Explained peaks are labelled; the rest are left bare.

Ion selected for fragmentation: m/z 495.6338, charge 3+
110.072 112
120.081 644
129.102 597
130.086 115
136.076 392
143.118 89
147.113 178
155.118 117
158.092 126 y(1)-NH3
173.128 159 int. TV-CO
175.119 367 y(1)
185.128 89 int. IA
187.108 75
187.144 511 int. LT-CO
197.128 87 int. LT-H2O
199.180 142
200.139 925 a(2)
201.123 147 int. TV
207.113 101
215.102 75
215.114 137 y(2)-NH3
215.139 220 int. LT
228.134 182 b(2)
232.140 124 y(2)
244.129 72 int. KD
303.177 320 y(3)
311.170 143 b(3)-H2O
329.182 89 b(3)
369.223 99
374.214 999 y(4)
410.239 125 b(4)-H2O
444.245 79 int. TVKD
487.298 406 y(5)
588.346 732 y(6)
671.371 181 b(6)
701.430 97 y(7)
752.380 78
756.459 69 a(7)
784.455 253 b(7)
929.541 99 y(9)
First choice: (+57.02)-GLTVKDLITIAAGR [75%] / another sequence or form [25%]

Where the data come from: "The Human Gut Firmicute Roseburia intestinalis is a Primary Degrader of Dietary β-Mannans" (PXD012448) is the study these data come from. The sample analysed here came from Roseburia intestinalis L1-82. Sample details: strain: L1-82; genome: PRJNA30005; medium: YCFA with 0.5% glucose; time: mid-exponential phase. Proteolytic enzyme: trypsin. These are HCD spectra acquired on Q Exactive.